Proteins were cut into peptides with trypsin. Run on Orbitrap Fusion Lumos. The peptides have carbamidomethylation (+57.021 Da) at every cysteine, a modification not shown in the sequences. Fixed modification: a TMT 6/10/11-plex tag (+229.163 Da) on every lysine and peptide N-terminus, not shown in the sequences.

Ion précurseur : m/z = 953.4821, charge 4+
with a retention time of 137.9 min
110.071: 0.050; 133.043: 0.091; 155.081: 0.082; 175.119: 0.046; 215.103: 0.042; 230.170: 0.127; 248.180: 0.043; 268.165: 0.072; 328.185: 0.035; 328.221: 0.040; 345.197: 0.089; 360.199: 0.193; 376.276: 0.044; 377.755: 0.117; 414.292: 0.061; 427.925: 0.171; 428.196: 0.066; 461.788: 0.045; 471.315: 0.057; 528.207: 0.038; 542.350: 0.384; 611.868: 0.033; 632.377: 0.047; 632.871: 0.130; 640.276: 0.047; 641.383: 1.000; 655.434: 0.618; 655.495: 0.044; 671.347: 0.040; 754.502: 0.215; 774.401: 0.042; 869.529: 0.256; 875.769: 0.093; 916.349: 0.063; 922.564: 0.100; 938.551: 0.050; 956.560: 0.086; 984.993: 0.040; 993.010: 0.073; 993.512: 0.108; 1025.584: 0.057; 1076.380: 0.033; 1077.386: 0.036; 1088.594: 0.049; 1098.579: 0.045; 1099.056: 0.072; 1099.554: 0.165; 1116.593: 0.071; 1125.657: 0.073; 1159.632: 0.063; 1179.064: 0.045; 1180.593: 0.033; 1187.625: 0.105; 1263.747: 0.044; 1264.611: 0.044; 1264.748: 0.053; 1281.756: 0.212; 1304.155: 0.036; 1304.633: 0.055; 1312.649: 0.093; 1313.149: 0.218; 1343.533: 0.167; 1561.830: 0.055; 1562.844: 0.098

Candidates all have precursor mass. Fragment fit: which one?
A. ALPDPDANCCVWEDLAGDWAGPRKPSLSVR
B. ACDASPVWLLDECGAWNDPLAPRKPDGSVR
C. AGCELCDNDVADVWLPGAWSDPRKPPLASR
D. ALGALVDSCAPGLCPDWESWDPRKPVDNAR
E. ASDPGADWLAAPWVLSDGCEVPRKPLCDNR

D = ALGALVDSCAPGLCPDWESWDPRKPVDNAR. In terms of matched b and y ions, the counts are 2 for A, 1 for B, 2 for C, 19 for D and 1 for E.

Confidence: 0.99
Ion assignments: y1 at 175.119, y3 at 360.199, y6 at 671.347, y9 at 1281.756, y9(2+) at 641.383, y9(3+) at 427.925, y14(2+) at 993.010, y16(2+) at 1099.056, y17(2+) at 1179.064, y20(2+) at 1312.649, b2 at 414.292, b3 at 471.315, b4 at 542.350, b5 at 655.434, b6 at 754.502, b7 at 869.529, b8 at 956.560, b9 at 1116.593, b10 at 1187.625, y9-18 at 1263.747, y9-18(2+) at 632.377, y9-17(2+) at 632.871, b8-18 at 938.551, b9-18 at 1098.579, a9 at 1088.594, a10 at 1159.632, int. PG at 155.081, int. VD at 215.103, int. PGL at 268.165, int. LVD at 328.185, int. PGLC at 428.196, int. PDWE at 528.207, int. PGLCPD at 640.276, int. PRKPVD at 922.564, C(cam) immonium at 133.043, cleaved tag at 230.170, y14(2+) iso1 at 993.512, y16(2+) iso1 at 1099.554, y9-18 iso1 at 1264.748, y20(2+) iso1 at 1313.149